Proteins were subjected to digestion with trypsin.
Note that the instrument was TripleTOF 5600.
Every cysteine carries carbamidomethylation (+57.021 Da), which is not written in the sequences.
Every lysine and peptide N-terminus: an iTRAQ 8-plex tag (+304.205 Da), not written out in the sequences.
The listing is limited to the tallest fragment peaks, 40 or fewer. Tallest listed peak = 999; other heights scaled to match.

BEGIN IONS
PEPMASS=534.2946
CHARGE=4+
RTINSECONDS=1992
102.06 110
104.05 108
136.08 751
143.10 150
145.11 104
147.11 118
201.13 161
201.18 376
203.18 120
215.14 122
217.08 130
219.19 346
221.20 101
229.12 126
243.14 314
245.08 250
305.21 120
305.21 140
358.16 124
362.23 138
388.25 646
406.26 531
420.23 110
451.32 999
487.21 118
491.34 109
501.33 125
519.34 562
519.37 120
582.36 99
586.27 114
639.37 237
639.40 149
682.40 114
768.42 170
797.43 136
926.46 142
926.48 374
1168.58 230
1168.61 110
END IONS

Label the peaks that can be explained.
451.32 (y1), 136.08 (Y immonium), 519.34 (b2), 406.26 (b1), 926.48 (b5), 243.14 (int. EL), 245.08 (int. N[Deamidated]E), 639.37 (y3), 768.42 (y4), 305.21 (intact tag), 797.43 (b4), 217.08 (int. N[Deamidated]E-CO), 229.12 (int. EV), 501.33 (b2-H2O), 358.16 (int. N[Deamidated]EL), 215.14 (int. EL-CO), 682.40 (b3), 102.06 (E immonium), 1168.61 (b7), 491.34 (a2), 104.05 (M immonium), 582.36 (y2)

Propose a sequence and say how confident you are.
TLYN[Deamidated]ELEVVEGMK
Confidence: almost certain, 99%

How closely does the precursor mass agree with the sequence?
Error in ppm: +0.2 (calculated m/z 534.2945).

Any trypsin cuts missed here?
None were missed.

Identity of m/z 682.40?
m/z 682.40 is b3: the first 3 residues (TLY), charge 1+.